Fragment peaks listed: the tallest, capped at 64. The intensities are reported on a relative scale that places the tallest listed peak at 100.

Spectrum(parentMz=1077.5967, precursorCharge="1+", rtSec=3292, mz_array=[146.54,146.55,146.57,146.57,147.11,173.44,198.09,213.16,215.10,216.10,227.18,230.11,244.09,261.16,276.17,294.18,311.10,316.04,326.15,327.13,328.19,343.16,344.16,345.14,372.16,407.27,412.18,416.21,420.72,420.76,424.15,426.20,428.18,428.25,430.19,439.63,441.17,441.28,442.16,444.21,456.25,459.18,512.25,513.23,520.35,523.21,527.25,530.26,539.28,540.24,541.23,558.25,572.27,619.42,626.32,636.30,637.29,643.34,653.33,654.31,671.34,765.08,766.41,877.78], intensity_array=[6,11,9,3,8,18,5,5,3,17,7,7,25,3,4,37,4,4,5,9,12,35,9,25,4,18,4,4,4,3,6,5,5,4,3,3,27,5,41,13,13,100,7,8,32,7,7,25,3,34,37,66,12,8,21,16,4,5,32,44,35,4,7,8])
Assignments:
147.11,y1
213.16,int(VL)
215.10,int(DV)
216.10,b2
227.18,int(LI)
230.11,int(TQ)
244.09,int(QD)
261.16,int(IF)
276.17,y2-H2O
294.18,y2
327.13,int(TQD-H2O)
328.19,int(DVL)
343.16,int(QDV)
344.16,b3
345.14,int(TQD)
407.27,y3
441.17,b4-H2O
442.16,b4-NH3
444.21,int(TQDV)
456.25,int(QDVL)
459.18,b4
520.35,y4
530.26,a5
540.24,b5-H2O
541.23,b5-NH3
558.25,b5
619.42,y5
643.34,a6
653.33,b6-H2O
654.31,b6-NH3
671.34,b6
766.41,b7-H2O
Sequence: NTQDVLIFK, almost certain, 99%
Calculated monoisotopic mass: 1076.5866 Da; Bond coverage: 7 of 8; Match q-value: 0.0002; Protein: N-acetylgalactosamine kinase (GALK2, Q01415); Location: 319-327; Order taken from the database: N1-T2

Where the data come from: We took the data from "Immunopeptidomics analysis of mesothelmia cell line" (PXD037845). Sample organism: Homo sapiens. Prep note: protease digestion skipped. Instrument of acquisition: Orbitrap Fusion.